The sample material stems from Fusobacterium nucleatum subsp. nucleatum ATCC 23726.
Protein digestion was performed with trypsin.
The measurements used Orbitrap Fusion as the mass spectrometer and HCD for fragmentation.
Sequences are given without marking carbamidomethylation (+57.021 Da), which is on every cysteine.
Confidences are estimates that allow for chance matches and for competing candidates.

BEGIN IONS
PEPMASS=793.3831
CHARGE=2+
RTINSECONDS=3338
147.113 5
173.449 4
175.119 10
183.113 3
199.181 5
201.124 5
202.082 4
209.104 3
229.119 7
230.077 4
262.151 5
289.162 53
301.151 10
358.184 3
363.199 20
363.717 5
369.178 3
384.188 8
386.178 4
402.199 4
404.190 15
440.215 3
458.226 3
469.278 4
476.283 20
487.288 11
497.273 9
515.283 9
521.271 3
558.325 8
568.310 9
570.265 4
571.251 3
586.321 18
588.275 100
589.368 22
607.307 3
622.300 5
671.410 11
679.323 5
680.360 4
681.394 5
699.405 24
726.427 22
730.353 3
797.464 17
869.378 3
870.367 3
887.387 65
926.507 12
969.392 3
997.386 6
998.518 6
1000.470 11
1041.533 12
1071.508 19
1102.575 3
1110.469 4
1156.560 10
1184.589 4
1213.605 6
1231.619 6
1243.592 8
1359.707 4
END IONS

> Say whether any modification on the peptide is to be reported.
No, there is none to report.

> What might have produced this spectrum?
LDNSDDEAHLITSR
Estimated confidence: 90%

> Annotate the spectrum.
y1 at 175.12, a2 at 201.12, b2 at 229.12, y2 at 262.15, y3 at 363.20, y4 at 476.28, y9++ at 521.27, y10-NH3++ at 570.27, y5 at 589.37, y11++ at 622.30, y12++ at 679.32, y6 at 726.43, y7 at 797.46, y8 at 926.51, a9 at 969.39, b9 at 997.39, y9 at 1041.53, b10 at 1110.47, y10 at 1156.56, y11 at 1243.59

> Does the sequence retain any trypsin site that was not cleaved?
It has none.

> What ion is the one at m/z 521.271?
The m/z 521.271 peak is y9++, meaning the last 9 residues (DEAHLITSR), charge 2+.

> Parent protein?
Thymidylate synthase (thyA, Q8RGP6), residues 49 to 62.